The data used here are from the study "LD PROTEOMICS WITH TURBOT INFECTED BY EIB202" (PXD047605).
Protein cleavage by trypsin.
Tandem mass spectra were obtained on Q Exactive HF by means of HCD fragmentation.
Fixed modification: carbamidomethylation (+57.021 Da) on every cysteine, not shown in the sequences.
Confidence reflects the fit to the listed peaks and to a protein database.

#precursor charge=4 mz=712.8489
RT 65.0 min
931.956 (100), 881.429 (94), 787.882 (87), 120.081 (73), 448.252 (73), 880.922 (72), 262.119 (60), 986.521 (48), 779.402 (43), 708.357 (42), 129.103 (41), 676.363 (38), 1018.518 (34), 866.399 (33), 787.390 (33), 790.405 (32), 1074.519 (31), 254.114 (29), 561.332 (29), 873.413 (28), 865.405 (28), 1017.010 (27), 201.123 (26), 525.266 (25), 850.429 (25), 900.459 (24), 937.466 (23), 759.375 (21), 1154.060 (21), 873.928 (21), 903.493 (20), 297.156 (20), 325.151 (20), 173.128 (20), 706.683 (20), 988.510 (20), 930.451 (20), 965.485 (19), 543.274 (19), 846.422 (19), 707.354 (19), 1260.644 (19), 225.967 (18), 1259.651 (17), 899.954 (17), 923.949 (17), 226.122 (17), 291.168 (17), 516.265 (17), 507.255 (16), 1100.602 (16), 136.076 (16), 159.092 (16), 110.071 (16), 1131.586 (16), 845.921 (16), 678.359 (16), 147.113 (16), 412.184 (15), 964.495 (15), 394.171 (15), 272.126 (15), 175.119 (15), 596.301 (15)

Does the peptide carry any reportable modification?
Yes; oxidation on M14.

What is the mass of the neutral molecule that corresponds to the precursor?
2847.366 Da = 4 × (m/z − 1.00728).

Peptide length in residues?
It has 27 residues.

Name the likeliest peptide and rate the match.
EAAASLASDGLTAM(ox)FHQLDINDLSSVR - secure, 99%

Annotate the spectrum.
imm(H) at 110.07 | imm(F) at 120.08 | internal SL-28 at 173.13 | y1 at 175.12 | internal SL at 201.12 | b3-18 at 254.11 | b3 at 272.13 | b4-18 at 325.15 | b5-18 at 412.18 | y4 at 448.25 | b6-18 at 525.27 | b6 at 543.27 | y5 at 561.33 | b7-18 at 596.30 | y6 at 676.36 | p-18^4 at 708.36 | y7 at 790.41 | y14^2 at 845.92 | y14^2+i at 846.42 | y15^2 at 881.43 | y16-64^2 at 899.95 | y16-64^2+i at 900.46 | y8 at 903.49 | y16^2 at 931.96 | y17^2 at 988.51 | y18^2 at 1017.01 | y9 at 1018.52 | y19^2 at 1074.52 | y10 at 1131.59 | y11 at 1259.65 | y11+i at 1260.64

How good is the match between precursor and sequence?
The error is -1.5 ppm, given a calculated m/z of 712.8500.

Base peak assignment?
m/z 931.956: y16^2, the last 16 residues (TAMFHQLDINDLSSVR), charge 2+.

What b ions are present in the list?
b3 and b6.

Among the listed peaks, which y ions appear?
y1, y4, y5, y6, y7, y8, y9, y10, y11, y14, y15, y16, y17, y18 and y19.